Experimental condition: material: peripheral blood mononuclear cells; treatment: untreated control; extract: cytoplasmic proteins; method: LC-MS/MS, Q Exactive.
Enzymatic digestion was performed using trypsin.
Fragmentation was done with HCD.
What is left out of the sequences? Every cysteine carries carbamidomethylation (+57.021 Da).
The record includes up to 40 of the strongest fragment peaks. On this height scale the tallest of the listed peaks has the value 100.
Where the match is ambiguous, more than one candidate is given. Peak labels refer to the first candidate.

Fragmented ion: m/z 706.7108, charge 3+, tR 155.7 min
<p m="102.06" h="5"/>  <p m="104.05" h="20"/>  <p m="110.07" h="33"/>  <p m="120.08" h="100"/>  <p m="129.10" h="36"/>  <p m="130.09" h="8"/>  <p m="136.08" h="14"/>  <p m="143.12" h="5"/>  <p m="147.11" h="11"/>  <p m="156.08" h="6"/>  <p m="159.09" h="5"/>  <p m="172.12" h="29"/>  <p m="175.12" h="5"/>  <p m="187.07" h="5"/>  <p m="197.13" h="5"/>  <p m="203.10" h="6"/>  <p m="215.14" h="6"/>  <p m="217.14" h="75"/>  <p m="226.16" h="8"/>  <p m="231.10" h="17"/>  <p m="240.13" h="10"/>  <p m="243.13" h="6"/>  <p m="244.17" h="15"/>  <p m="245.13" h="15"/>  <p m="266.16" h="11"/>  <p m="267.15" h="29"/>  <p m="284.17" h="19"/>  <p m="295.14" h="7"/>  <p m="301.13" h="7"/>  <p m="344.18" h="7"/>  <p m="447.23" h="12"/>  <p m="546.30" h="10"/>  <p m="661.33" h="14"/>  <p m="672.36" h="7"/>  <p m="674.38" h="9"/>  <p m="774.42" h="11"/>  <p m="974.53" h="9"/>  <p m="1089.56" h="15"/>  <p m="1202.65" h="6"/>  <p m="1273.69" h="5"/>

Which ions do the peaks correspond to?
mz,ion
147.11,y1 +K
284.17,y2 +H
447.23,y3 +Y
546.30,y4 +V
661.33,y5 +D
774.42,y6 +I
974.53,y8 +SI
1089.56,y9 +N[Deamidated]
1202.65,y10 +L
1273.69,y11 +A
245.13,b2 +ML
129.10,y1-H2O
130.09,y1-NH3
266.16,y2-H2O
267.15,y2-NH3
217.14,a2
197.13,internal LT-H2O
203.10,internal TE-CO
215.14,internal LT
231.10,internal TE
243.13,internal EL
301.13,internal YH
344.18,internal LTE
102.06,immonium E
104.05,immonium M
110.07,immonium H
136.08,immonium Y

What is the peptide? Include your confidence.
MLTELEKALN[Deamidated]SIIDVYHK (prob. 99%)

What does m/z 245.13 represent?
Peak m/z 245.13 -> b2: the first 2 residues (ML), charge 1+.

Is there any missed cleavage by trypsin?
The chain stayed uncut after K7, which makes 1.